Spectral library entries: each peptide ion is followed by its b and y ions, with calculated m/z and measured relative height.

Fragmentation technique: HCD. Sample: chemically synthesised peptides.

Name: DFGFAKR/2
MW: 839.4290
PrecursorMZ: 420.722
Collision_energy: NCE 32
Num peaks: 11
175.12 250 y1
261.16 50 y4 2+
263.10 90 b2
289.67 140 y5 2+
303.21 50 y2
320.12 70 b3
363.21 140 y6 2+
374.25 230 y3
521.32 170 y4
578.34 999 y5
725.41 20 y6

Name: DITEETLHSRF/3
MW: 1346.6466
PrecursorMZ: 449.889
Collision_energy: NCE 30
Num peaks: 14
166.09 999 y1
229.12 230 b2
273.64 100 y4 2+
322.19 60 y2
330.18 30 y5 2+
380.71 110 y6 2+
409.22 290 y3
445.23 180 y7 2+
509.75 190 y8 2+
546.28 599 y4
560.28 749 y9 2+
659.36 240 y5
760.41 270 y6
889.45 380 y7

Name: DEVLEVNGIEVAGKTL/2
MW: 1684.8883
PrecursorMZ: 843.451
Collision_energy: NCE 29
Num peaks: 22
132.10 40 y1
233.15 170 y2
245.08 999 b2
344.15 899 b3
361.24 70 y3
418.27 250 y4
457.23 230 b4
489.30 290 y5
586.27 280 b5
588.37 140 y6
671.88 20 y13 2+
685.34 100 b6
717.41 180 y7
799.38 20 b7
830.50 40 y8
856.40 60 b8
887.52 160 y9
1001.56 330 y10
1100.63 270 y11
1197.60 10 b11
1229.67 240 y12
1342.76 130 y13

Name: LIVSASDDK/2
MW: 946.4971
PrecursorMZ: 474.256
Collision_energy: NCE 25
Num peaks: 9
227.18 390 b2
262.14 30 y2
326.24 30 b3
361.17 40 y7 2+
464.20 30 y4
535.24 60 y5
622.27 290 y6
721.34 999 y7
834.42 60 y8

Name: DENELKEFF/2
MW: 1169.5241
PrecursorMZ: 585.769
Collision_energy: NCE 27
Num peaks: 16
166.09 999 y1
245.08 559 b2
313.15 260 y2
359.12 180 b3
429.70 70 b7 2+
442.20 40 y3
463.73 50 y7 2+
488.16 280 b4
570.29 400 y4
601.25 150 b5
683.38 509 y5
729.34 50 b6
812.42 200 y6
858.38 629 b7
926.46 519 y7
1005.45 509 b8

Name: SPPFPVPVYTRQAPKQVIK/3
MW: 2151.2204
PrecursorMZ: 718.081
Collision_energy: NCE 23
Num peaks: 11
147.11 10 y1
185.09 290 b2
282.14 80 b3
429.21 150 b4
625.33 10 b6
764.45 110 y13 2+
813.99 20 y14 2+
862.51 609 y15 2+
897.49 10 b16 2+
936.05 120 y16 2+
984.58 999 y17 2+

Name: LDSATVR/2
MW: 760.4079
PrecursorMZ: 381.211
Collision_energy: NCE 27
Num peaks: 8
175.12 140 y1
229.12 260 b2
274.19 40 y2
316.15 20 b3
375.24 150 y3
446.27 120 y4
533.30 999 y5
648.33 729 y6

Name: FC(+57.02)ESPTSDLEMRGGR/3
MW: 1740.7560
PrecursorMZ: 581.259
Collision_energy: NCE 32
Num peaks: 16
175.12 40 y1
288.66 40 y5 2+
289.16 30 y3
308.11 250 b2
409.72 280 y7 2+
437.15 50 b3
467.23 20 y8 2+
510.75 40 y9 2+
561.27 70 y10 2+
576.30 20 y5
609.80 929 y11 2+
653.31 919 y12 2+
705.35 10 y6
717.84 999 y13 2+
797.85 360 y14 2+
818.43 20 y7